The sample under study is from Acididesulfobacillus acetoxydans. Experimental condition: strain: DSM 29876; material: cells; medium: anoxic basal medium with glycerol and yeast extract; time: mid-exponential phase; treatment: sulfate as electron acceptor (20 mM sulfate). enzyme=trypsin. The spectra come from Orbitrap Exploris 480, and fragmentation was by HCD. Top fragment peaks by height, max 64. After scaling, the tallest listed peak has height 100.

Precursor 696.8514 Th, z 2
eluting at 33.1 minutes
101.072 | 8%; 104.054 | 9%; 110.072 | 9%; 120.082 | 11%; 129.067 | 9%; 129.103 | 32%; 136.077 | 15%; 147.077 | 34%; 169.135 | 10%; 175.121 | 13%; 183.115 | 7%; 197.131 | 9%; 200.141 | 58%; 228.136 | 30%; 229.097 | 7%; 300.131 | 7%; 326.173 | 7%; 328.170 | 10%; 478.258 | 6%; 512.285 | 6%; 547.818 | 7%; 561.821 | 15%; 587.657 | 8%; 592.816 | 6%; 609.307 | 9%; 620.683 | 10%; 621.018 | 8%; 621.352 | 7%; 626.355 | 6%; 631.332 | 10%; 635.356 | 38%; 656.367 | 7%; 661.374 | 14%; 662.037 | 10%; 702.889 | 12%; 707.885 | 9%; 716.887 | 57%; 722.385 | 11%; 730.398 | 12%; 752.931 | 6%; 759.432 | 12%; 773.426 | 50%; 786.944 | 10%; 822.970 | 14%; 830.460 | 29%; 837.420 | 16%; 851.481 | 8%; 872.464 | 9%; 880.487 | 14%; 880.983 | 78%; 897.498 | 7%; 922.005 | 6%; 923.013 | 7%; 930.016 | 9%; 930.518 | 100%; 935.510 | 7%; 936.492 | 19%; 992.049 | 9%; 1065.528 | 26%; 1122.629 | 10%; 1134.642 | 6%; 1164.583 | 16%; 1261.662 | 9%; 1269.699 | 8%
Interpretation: MPVEVDIASEFR (0.99)
PTMs: none; Chemical formula: C61H97N15O20S; Calculated mass: 1391.6755 Da; Precursor mass error: +9.1 ppm; Share of listed intensity explained: 16%; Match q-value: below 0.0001; Source protein: Glutamine--fructose-6-phosphate aminotransferase [isomerizing] (glmS, A0A8S0VW29); Position in protein: 320-331; Observed mass: 1391.688 Da; Residues whose order the peaks leave open: A8-F11
Peak assignments: 1065.528 [y9], 936.492 [y8], 837.420 [y7], 1164.583 [y10], 175.121 [y1], 722.385 [y6], 120.082 [Imm-F], 631.332 [y11^2+], 328.170 [b3], 1261.662 [y11], 609.307 [y5], 104.054 [Imm-M], 229.097 [b2]